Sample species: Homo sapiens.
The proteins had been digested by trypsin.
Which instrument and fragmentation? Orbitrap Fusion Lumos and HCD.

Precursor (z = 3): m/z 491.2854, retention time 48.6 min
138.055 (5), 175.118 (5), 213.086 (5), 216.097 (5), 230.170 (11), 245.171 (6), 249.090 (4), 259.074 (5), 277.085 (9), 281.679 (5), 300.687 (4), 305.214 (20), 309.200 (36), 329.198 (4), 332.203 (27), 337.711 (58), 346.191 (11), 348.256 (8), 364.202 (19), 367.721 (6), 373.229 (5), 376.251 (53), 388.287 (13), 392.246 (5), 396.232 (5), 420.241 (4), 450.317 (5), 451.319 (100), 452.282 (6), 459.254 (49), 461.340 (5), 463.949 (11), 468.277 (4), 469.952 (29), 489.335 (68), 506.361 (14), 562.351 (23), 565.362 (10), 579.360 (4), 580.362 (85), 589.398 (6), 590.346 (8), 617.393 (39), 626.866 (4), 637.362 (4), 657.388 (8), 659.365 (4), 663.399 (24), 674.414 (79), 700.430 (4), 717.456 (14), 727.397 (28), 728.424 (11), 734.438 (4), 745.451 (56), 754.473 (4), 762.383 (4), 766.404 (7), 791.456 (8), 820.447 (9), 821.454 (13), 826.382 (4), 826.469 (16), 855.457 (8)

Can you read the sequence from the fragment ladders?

The precursor, m/z 491.2854 with charge state 3+, has neutral mass 1470.834 Da.

The y series goes from the C-terminus, and its starting value is water plus a proton (19.018):
y1 451.319: +432.301 = K(+304.21)
y2 580.362: +129.043 = E
y3 727.397: +147.035 = M(+15.99)
y(n) 855.457: +128.060 = a mass that would fit Q, or A + G
Remaining mass between the last y ion and MH+: 616.38 = an open gap

b ladder (N-terminus first), start = proton (1.007):
b1 376.251: +375.244 = A with the terminal +304.21
b2 489.335: +113.084 = L/I
b3 617.393: +128.058 = Q
b4 674.414: +57.021 = G
b5 745.451: +71.037 = A
The last b ion falls 708.38 short of MH+ minus water, which corresponds to an open gap

(tmtpro)-ALQGAM(ox)EK(tmtpro), calculated mass 1470.836 Da, is the peptide that was matched. The masses do not tell L from I, so that choice is not read from the ladders.

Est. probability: 99%
Matched peaks:
m/z 249.090: internal-M(ox)E-CO
m/z 259.074: internal-M(ox)E-H2O
m/z 277.085: internal-M(ox)E
m/z 281.679: y2-H2O^2+
m/z 305.214: cleaved tag
m/z 332.203: y3-CH4SO^2+
m/z 348.256: a1
m/z 364.202: y3^2+
m/z 376.251: b1
m/z 451.319: y1
m/z 461.340: a2
m/z 469.952: precursor-CH4SO^3+
m/z 489.335: b2
m/z 562.351: y2-H2O
m/z 580.362: y2
m/z 589.398: a3
m/z 617.393: b3
m/z 657.388: b4-NH3
m/z 663.399: y3-CH4SO
m/z 674.414: b4
m/z 717.456: a5
m/z 727.397: y3
m/z 728.424: b5-NH3
m/z 734.438: y4-CH4SO
m/z 745.451: b5
m/z 791.456: y5-CH4SO
m/z 855.457: y5